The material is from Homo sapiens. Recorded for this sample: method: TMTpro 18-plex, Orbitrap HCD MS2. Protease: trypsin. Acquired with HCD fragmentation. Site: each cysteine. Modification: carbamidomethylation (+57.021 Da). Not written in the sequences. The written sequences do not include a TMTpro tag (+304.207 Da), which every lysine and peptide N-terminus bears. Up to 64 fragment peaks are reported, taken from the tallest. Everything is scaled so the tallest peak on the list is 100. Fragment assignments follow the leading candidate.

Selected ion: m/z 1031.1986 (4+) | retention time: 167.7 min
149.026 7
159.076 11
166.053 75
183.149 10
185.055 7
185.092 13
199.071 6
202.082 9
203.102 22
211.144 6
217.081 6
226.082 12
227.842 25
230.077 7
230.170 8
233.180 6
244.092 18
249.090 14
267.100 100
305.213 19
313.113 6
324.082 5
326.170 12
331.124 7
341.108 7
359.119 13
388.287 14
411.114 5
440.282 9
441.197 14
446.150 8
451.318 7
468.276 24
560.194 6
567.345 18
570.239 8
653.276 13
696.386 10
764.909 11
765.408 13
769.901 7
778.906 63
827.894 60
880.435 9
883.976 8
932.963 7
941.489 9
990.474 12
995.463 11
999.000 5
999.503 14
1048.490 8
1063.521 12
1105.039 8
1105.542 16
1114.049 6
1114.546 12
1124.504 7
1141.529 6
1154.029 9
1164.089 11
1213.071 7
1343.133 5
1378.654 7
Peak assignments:
y(1) +M(+15.99): 166.053
y(2) +T: 267.100
b(1) +Y: 468.276
b(2) +V: 567.345
b(3) +E: 696.386
b(8)++: 827.894
b(10)++ +PL: 932.963
b(11)++ +D: 990.474
y(2)-CH4SO: 203.102
y(2)-H2O: 249.090
b(4)-H3PO4: 765.408
b(5)-H3PO4: 880.435
b(6)-H3PO4: 995.463
b(7)-H3PO4: 1124.504
b(8)-H3PO4++: 778.906
b(10)-H3PO4++: 883.976
b(11)-H3PO4++: 941.489
b(12)-H3PO4++: 999.000
b(13)-H3PO4++: 1063.521
b(14)-H3PO4++: 1114.049
b(14)-H2O++: 1154.029
a(1): 440.282
internal AS: 159.076
internal PL-CO: 183.149
internal SE-H2O: 199.071
internal SN: 202.082
internal PL: 211.144
internal SE: 217.081
internal NE-H2O: 226.082
internal ND: 230.077
internal NE: 244.092
internal SNE-H2O: 313.113
internal PLD: 326.170
internal SNE: 331.124
internal NED-H2O: 341.108
internal NED: 359.119
internal PLDD: 441.197
internal SEND: 446.150
internal PLDDE: 570.239
tag ion: 305.213
b(14)-H3PO4++ 13C: 1114.546
Candidates, best first:
1) YVES(+79.97)DDEKPLDDETVNEDASNENSENDITM(+15.99): 99%
Calculated mass: 4120.7601 Da
Precursor mass error: +1.3 ppm
Share of listed intensity explained: 76%
Bonds covered: 8 of 29
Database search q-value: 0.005
Cleavage: one end was not made by the enzyme
Order not shown by the fragments: S4-K8, P9-L10, D12-I28